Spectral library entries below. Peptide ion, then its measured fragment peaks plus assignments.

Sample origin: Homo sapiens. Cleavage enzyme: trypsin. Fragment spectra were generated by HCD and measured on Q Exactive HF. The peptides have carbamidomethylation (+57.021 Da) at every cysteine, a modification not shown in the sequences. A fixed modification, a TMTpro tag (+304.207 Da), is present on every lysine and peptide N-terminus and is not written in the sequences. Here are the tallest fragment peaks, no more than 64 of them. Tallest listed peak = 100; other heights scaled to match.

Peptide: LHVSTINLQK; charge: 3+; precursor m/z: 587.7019
101.071: 5 "Imm-Q"
110.072: 42 "Imm-H"
171.076: 4 "internal-ST-H2O"
179.170: 3
183.113: 4
187.145: 5 "internal-TI-CO"
189.087: 3 "internal-ST"
200.140: 11 "internal-IN-CO"
215.138: 3 "internal-TI"
228.134: 11 "internal-IN"
230.170: 9
233.181: 12
237.135: 4 "internal-HV"
252.135: 4
264.185: 17
270.145: 4
278.183: 100 "b2²⁺"
281.188: 5
281.679: 5 "y2-NH3²⁺"
305.215: 20 "cleaved tag"
313.719: 8
327.717: 34 "b3²⁺"
362.227: 36 "b4-H2O²⁺"
371.233: 37 "b4²⁺"
388.288: 12
390.304: 9 "a1"
390.737: 5
398.754: 5
399.744: 5
403.746: 62
407.760: 4
412.751: 53 "b5-H2O²⁺"
418.299: 69 "b1"
421.757: 21 "b5²⁺"
451.320: 76 "y1"
455.295: 4
464.302: 7
469.293: 5 "b6-H2O²⁺"
512.811: 4
521.322: 4
527.363: 13 "a2"
535.321: 15 "b7²⁺"
555.358: 91 "b2"
561.369: 9 "y2-H2O"
562.352: 28 "y2-NH3"
579.379: 45 "y2"
589.363: 4
591.863: 5 "b8²⁺"
626.431: 8 "a3"
654.427: 19 "b3"
692.464: 23 "y3"
702.450: 5
723.446: 5 "b4-H2O"
741.459: 9 "b4"
789.480: 8 "y4-NH3"
806.506: 27 "y4"
817.475: 6
824.497: 7 "b5-H2O"
842.507: 6 "b5"
919.589: 3 "y5"
1013.619: 6
1014.617: 8
1019.638: 8
1020.636: 10 "y6"
Certainty: 99%